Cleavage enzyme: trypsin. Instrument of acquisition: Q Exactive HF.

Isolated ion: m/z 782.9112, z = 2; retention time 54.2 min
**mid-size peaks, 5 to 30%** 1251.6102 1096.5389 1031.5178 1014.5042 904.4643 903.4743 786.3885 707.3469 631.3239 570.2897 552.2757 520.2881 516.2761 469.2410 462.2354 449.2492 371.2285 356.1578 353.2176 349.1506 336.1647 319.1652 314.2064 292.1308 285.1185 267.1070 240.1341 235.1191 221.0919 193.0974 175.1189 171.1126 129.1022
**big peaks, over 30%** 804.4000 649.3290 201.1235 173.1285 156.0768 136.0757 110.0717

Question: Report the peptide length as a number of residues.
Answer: Peptide length = 14 residues.

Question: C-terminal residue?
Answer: H, histidine.

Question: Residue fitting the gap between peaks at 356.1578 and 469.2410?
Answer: Measured gap 113.0832 versus residue mass 113.0841: a match to leucine or isoleucine (L/I).

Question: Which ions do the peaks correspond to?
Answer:
156.08 y1
285.12 y2
356.16 y3
469.24 y4
570.29 y5
707.35 y6
804.40 y7
903.47 y8
1031.52 y9
1251.61 y11
201.12 b2
314.21 b3
371.23 b4
267.11 y2-H2O
552.28 y5-H2O
786.39 y7-H2O
1014.50 y9-NH3
353.22 b4-H2O
173.13 a2
171.11 internal IG
193.10 internal GY-CO
221.09 internal GY
235.12 internal PH
292.13 internal YQ
336.16 internal PHT
349.15 internal GYQ
449.25 internal PHTL
462.24 internal IGYQ
520.29 internal PHTLA
649.33 internal PHTLAE
110.07 Imm-H
136.08 Imm-Y

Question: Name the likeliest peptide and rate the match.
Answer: SLIGYQVPHTLAEH - very high